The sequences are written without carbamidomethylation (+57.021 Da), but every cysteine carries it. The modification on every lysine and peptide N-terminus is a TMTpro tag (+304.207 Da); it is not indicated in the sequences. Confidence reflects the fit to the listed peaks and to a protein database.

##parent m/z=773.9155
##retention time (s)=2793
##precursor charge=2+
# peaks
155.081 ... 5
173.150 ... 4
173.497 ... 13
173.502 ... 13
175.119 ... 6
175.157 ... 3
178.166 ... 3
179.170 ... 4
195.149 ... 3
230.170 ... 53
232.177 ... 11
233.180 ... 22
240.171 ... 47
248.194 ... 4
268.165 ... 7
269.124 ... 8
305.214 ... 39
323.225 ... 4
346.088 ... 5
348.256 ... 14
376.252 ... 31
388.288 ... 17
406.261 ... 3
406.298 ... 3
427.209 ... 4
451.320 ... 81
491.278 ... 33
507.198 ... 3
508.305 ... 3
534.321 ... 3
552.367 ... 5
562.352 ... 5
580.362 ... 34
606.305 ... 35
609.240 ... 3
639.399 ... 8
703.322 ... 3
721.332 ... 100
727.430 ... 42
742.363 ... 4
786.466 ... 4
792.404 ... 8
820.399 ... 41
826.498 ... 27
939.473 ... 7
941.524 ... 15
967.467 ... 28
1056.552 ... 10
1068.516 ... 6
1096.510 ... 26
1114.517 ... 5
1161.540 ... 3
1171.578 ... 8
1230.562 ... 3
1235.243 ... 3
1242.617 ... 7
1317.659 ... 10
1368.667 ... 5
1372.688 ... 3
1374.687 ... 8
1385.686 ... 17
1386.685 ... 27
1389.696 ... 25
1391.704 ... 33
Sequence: ADDDVFEK [confident]
Modifications: only the fixed ones
Calculated mass: 1545.8172 Da
Mass error: -0.5 ppm
Intensity explained: 59%
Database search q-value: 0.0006
Observed mass: 1545.816 Da
Order not fixed by the main ion series: none
Annotation: 305.21 = whole tag; 346.09 = int. DDD; 348.26 = a1; 376.25 = b1; 451.32 = y1; 491.28 = b2; 562.35 = y2-H2O; 580.36 = y2; 606.31 = b3; 703.32 = b4-H2O; 721.33 = b4; 727.43 = y3; 792.40 = a5; 820.40 = b5; 826.50 = y4; 939.47 = a6; 941.52 = y5; 967.47 = b6; 1056.55 = y6; 1068.52 = a7; 1096.51 = b7; 1171.58 = y7

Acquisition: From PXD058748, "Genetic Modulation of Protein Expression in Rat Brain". The sample was prepared from Rattus norvegicus. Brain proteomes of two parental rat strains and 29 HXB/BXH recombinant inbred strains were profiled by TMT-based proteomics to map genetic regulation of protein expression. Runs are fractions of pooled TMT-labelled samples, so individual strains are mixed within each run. Conditions of this sample: material: whole brain. Protease used: trypsin. Acquired on Orbitrap Fusion with HCD.